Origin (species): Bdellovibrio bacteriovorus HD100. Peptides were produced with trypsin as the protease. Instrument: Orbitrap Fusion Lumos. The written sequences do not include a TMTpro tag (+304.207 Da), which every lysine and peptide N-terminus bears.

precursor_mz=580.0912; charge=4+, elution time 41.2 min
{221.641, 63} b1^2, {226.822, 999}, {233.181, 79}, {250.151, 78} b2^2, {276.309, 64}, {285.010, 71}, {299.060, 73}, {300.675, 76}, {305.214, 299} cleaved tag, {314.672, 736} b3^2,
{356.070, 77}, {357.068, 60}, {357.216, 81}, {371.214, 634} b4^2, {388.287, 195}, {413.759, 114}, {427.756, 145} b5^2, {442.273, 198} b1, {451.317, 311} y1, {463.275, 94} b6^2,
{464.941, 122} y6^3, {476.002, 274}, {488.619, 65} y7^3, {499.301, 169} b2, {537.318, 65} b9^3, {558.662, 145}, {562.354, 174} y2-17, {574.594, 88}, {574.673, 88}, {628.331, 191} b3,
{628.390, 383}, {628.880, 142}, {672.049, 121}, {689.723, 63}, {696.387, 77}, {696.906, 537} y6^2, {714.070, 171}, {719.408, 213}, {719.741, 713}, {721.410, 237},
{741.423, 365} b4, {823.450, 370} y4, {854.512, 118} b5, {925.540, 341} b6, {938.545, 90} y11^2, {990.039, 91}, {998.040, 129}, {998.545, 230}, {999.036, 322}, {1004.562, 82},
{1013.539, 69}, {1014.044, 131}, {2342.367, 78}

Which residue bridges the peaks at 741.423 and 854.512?
Taking the difference yields 113.089, in agreement with leucine or isoleucine (L/I), residue mass 113.084.

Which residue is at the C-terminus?
K (lysine).

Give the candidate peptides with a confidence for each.
HGELLAHKDEQK, probability 99%

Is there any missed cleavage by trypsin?
1 left uncut: after K8.

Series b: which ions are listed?
b1, b2, b3, b4, b5, b6 and b9.